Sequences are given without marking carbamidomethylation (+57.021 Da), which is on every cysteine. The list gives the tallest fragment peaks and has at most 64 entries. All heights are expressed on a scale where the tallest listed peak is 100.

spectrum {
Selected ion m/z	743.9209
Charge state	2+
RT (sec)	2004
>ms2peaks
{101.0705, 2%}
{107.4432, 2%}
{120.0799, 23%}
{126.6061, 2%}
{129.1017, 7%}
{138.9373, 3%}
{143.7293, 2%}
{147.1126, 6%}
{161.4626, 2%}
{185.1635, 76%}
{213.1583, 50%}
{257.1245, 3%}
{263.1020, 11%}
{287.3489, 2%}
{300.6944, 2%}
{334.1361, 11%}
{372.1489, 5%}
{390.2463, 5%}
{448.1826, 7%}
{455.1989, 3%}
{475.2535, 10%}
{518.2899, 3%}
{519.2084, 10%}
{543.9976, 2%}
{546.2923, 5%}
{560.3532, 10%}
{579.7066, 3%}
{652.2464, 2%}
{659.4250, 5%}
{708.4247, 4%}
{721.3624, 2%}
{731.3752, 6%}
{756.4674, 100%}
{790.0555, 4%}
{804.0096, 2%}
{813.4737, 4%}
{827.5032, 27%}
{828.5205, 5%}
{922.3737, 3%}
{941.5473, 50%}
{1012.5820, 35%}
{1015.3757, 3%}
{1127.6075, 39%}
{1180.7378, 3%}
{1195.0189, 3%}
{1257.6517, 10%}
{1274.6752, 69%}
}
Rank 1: VIFDANAPVAVRSK
Reliability: 99%
Also possible: nothing close
Chemical formula: C67H111N19O19
Theoretical neutral mass: 1485.8304 Da
Mass error: -2.1 ppm
Explained intensity: 88%
From protein: Thyroglobulin (TG, P01266)
Residues: 1579-1592
Stretches of unproven order: V1-I2, A10-V11, R12-S13
Explained peaks: 120.0799 (Imm-F); 129.1017 (y1-H2O); 147.1126 (y1); 185.1635 (a2); 213.1583 (b2); 257.1245 (internal ANA); 263.1020 (internal FD); 334.1361 (internal FDA); 372.1489 (internal DANA); 390.2463 (y3); 448.1826 (internal FDAN); 475.2535 (b4); 546.2923 (b5); 560.3532 (y5); 659.4250 (y6); 731.3752 (b7); 756.4674 (y7); 827.5032 (y8); 941.5473 (y9); 1012.5820 (y10); 1127.6075 (y11); 1257.6517 (y12-NH3); 1274.6752 (y12)

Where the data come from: The sample derives from Homo sapiens. The peptides result from digestion with trypsin. Method used for fragmentation: HCD.